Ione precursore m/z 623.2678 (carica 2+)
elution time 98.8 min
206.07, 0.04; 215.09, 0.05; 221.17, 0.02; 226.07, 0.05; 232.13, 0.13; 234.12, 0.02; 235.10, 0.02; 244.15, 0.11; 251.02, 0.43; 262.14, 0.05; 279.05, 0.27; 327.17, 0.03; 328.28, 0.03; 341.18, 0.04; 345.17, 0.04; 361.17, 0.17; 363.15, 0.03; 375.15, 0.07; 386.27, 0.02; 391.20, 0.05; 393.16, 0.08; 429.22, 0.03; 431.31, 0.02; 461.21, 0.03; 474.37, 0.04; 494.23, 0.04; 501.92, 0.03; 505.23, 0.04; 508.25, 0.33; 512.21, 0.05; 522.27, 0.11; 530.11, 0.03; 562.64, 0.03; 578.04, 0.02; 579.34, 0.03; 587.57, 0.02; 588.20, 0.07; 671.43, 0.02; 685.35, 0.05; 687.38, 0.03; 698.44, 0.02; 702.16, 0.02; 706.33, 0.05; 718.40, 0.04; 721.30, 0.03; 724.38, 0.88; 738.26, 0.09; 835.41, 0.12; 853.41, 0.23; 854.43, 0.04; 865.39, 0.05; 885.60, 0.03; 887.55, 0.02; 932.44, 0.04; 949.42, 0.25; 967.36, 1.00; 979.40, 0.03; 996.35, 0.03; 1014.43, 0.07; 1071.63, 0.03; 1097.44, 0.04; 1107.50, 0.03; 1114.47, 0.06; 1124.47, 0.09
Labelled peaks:
ion	m/z
y2-NH3	215.09
y2	232.13
a2	251.02
b2	279.05
y3	361.17
b3-H2O	375.15
b3	393.16
a4	494.23
b4-NH3	505.23
y4	508.25
b4	522.27
y6-H2O	706.33
b6-NH3	721.30
y6	724.38
b6	738.26
y7-H2O	835.41
y7	853.41
y7 isotope	854.43
y8-H2O	949.42
y8	967.36
b8-H2O	996.35
b8	1014.43
y9-NH3	1097.44
y9	1114.47
Candidate: MFNETDFEGR
How sure: high, 99%
Molecular formula: C53H76N14O19S
Monoisotopic mass: 1244.5132 Da
Matched intensity: 76%
Protein: RNA recognition motif family protein (CGC20_15575, A0A3Q8IF50)
Protein positions: 88-97
Order not fixed by the main ion series: T5-D6, G9-R10

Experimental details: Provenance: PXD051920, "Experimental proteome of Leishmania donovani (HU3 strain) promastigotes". The sample under study is from Leishmania donovani. Proteins were digested with trypsin. Data acquired on LTQ Orbitrap Velos. Fragments were measured at unit resolution, so match them within 0.5 m/z.